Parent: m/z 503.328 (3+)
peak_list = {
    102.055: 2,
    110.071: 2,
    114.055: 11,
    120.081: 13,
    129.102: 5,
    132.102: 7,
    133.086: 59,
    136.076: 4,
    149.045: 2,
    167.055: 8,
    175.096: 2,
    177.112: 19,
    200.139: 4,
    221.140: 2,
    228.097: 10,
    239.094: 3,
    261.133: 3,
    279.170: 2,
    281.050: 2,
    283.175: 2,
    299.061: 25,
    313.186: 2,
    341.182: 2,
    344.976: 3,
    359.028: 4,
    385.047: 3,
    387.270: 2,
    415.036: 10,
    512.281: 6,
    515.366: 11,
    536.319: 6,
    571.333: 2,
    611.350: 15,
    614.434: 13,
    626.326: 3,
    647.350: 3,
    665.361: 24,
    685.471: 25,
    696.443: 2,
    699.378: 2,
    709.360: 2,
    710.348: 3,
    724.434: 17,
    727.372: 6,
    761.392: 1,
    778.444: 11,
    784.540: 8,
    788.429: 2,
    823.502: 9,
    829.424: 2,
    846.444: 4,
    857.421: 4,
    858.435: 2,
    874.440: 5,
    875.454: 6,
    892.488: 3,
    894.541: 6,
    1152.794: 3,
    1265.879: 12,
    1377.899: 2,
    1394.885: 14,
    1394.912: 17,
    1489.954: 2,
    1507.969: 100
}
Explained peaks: y1 +I at 132.102, y3 +RV at 387.270, y4 +K at 515.366, y5 +V at 614.434, y6 +A at 685.471, y7 +V at 784.540, y10 +RVL at 1152.794, y11 +L at 1265.879, y12 +E at 1394.912, b1 +[+42.0106]-A at 114.055, b4 +ELR at 512.281, b5 +V at 611.350, b6 +L at 724.434, b7 +V at 823.502, b8 +A at 894.541, y12-NH3 at 1377.899, a6 at 696.443, precursor at 1507.969, immonium E at 102.055
Hits:
1. [+42.0106]-AELRVLVAVKRVI, very high
PTMs: acetylation on the N-terminus
Chemical formula: C69H126N20O17
Calculated mass: 1506.9610 Da
Intensity explained: 47%
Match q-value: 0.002
Protein: Electron transfer flavoprotein subunit beta (ETFB, P38117)
Location: 2-14
Precursor neutral mass: 1506.962 Da

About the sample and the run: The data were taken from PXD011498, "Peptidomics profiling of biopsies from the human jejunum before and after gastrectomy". The sample is from Homo sapiens. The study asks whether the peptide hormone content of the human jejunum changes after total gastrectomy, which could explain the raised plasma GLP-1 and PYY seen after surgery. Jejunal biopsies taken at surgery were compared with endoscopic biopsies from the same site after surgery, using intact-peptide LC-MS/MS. The sample: material: jejunum biopsy tissue; extract: peptides, guanidine HCl homogenate, acetonitrile precipitation, HLB solid phase extraction, reduced and alkylated. Prep note: protease digestion skipped. Spectrometer: Q Exactive.